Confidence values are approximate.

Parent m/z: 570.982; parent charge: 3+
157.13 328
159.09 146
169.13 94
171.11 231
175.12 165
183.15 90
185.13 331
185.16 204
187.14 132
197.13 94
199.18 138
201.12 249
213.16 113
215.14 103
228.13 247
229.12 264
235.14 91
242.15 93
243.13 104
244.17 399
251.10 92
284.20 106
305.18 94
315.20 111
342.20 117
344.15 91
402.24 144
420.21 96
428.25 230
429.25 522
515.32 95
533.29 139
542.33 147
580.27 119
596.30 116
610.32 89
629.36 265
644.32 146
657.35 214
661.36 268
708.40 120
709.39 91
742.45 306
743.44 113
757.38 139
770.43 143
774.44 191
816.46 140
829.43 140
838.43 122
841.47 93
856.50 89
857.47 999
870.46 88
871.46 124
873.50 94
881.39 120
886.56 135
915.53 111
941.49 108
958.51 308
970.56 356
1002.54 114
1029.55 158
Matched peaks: y3 +GTK 305.18, y4 +D 420.21, y5 +L 533.29, y6 +Q 661.36, y7 +I 774.44, y8 +V 873.50, y9 +E 1002.54, b2 +VI 213.16, b6 610.32, b8 +VE 838.43, y6-NH3 644.32, y8-H2O^2+ 428.25, a2 185.16
Rank 1: VIGPNEVEVIQLDGTK
Estimated confidence: high
Not ruled out: none
Modifications: none
Elemental formula: C75H127N19O26
Share of listed intensity explained: 17%
Bonds covered: 9 of 15
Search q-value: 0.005
Measured neutral mass: 1709.924 Da
Apparently also in the isolation window: GLIDLNISAPK [z=2] - b2 171.11, y2 244.17, b3 284.20, y3 315.20, y4 402.24, y5 515.32, y6 629.36, y7 742.45, y8 857.47, y9 970.56

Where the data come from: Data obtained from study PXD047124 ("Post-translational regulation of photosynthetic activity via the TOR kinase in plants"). Source organism: Nicotiana benthamiana. Recorded for this sample: material: leaf; treatment: biotin labelling; extract: streptavidin enrichment of biotinylated proteins. The digesting enzyme was trypsin. Instrument and fragmentation method: Q Exactive, HCD.